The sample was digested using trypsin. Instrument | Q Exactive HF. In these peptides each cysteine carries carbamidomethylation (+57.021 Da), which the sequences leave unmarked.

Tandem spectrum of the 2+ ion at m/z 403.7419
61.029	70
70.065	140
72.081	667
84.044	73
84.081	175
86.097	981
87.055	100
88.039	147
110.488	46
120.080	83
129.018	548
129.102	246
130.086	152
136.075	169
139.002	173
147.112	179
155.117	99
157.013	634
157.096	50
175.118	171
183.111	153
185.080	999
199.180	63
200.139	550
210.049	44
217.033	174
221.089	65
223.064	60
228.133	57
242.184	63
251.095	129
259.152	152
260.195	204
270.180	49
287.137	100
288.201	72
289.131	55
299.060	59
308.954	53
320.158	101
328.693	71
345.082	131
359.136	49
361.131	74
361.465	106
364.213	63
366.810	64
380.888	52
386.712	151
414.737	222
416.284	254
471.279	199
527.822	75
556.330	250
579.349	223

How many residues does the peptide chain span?
It contains 7 residues.

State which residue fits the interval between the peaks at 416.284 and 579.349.
The spacing of 163.065 matches tyrosine (Y), whose residue mass is 163.063.

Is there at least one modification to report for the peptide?
None to report.

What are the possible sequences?
NLYGVLK, high, 90%

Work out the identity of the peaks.
86.097 (imm. L/I) | 72.081 (imm. V) | 200.139 (a2) | 416.284 (y4) | 129.102 (y1-H2O) | 579.349 (y5) | 260.195 (y2) | 147.112 (y1) | 84.081 (imm. K-NH3) | 136.075 (imm. Y) | 130.086 (y1-NH3) | 320.158 (int YGV) | 87.055 (a1) | 242.184 (y2-H2O) | 228.133 (b2) | 270.180 (int GVL)

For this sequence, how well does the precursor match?
Calc. m/z 403.7422, error -0.7 ppm.

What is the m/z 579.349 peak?
What appears at m/z 579.349 is y5, namely the last 5 residues (YGVLK), charge 1+.

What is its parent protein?
Nucleoside-diphosphate-sugar epimerase (BATR1942_12880, A0ABN3ZER5), residues 141 to 147.

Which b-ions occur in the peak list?
b2.